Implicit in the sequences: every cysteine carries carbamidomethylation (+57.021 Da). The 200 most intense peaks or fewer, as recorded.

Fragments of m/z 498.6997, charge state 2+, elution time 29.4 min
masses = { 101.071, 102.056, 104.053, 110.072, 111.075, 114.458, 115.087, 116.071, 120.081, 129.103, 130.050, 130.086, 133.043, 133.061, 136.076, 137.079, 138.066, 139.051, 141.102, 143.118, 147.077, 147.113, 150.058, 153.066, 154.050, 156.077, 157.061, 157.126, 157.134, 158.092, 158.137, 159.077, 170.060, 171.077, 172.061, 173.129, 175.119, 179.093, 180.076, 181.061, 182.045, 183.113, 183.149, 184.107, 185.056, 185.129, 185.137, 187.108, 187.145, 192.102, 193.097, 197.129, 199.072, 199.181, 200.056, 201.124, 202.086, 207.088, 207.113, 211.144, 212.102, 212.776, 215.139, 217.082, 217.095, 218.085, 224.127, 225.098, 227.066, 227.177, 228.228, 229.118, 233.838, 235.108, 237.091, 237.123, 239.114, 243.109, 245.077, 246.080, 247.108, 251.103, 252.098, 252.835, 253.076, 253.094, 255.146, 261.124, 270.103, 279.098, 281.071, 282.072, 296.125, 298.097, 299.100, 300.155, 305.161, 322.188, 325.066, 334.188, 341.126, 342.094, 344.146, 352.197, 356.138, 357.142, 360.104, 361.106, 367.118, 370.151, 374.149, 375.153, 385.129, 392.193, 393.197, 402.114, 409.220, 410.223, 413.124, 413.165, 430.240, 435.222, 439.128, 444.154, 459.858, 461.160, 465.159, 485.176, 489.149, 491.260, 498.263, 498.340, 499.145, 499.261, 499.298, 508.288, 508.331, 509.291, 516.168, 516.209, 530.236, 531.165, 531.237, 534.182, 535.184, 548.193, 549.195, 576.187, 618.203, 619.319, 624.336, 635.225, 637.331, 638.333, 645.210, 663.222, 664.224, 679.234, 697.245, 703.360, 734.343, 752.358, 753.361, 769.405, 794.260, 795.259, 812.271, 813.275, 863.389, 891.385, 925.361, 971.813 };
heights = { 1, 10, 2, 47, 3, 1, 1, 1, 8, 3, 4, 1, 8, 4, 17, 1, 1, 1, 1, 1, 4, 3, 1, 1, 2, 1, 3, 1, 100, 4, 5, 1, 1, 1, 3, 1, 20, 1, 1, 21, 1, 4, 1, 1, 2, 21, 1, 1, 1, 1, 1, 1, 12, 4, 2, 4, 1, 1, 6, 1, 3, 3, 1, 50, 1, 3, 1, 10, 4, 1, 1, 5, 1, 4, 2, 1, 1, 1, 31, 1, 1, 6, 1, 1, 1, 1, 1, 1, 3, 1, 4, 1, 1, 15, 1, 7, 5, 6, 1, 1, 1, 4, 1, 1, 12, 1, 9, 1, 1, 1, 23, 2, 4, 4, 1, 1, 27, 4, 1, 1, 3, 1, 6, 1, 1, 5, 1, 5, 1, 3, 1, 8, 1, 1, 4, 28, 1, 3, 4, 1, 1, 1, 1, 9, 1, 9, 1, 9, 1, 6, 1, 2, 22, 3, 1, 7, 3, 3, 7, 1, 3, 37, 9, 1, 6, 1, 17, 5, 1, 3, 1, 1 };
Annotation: 150.06 y1; 237.09 y2; 374.15 y3; 534.18 y4; 697.25 y5; 812.27 y6; 925.36 y7; 185.13 b2; 300.16 b3; 356.14 y3-H2O; 516.17 y4-H2O; 679.23 y5-H2O; 794.26 y6-H2O; 157.13 a2; 367.12 int. CHS-H2O; 385.13 int. CHS; 439.13 int. DYC; 461.16 int. YCH; 548.19 int. YCHS; 576.19 int. DYCH; 104.05 imm M; 110.07 imm H; 133.04 imm C(cam); 136.08 imm Y; 111.08 imm H isotope; 137.08 imm Y isotope; 158.14 a2 isotope; 357.14 y3-H2O isotope; 375.15 y3 isotope; 535.18 y4 isotope; 549.20 int. YCHS isotope; 795.26 y6-H2O isotope; 813.28 y6 isotope
Interpretation: ALDYCHSM - near certain, 99%
Modified residues: only the fixed ones
Molecular formula: C41H61N11O14S2
Matched intensity: 38%
Bonds covered: 7 of 7
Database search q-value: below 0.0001

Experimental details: Organism of origin: Homo sapiens. Recorded for this sample: material: brain microvessels; extract: tryptic peptides (FASP). Proteins were digested with trypsin. The mass spectrometer used was Q Exactive HF, with HCD as the fragmentation method.